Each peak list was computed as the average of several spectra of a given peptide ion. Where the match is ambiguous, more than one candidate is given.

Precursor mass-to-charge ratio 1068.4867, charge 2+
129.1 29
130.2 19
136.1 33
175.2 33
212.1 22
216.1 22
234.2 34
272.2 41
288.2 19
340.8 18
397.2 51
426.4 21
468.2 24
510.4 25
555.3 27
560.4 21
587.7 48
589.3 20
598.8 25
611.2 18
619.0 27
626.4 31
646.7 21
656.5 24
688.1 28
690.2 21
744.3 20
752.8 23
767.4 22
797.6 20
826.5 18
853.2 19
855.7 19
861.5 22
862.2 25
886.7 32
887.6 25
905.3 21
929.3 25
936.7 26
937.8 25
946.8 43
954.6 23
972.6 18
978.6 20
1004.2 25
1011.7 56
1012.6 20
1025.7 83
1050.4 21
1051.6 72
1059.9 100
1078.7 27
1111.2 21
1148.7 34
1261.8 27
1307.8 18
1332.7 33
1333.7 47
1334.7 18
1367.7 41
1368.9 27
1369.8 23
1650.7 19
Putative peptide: EDGLGC(cam)ENLHGSGAIASAYSK, 99%
Elemental formula: C88H138N26O34S | Matched intensity: 33% | Cleavages seen: 11 of 20 | Order not fixed by the main ion series: G3-N8, S12-I15, S20-K21
Peak identities: precursor-H2O^2 1059.9, y11 1011.7, y3 397.2, y19^2 946.8, y12 1148.7, y2 234.2, immonium Y 136.1, y6 626.4, y1-H2O 129.1, y5 555.3, y13 1261.8, y20^2 1004.2, y4 468.2, y10 954.6, y17^2 or b18-H2O^2 861.5, y2-H2O 216.1, y11 13C 1012.6, b17-H2O 1650.7

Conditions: Source species: Zea mays. Fragmentation: HCD. MS2 resolution: low (0.5 m/z tolerance).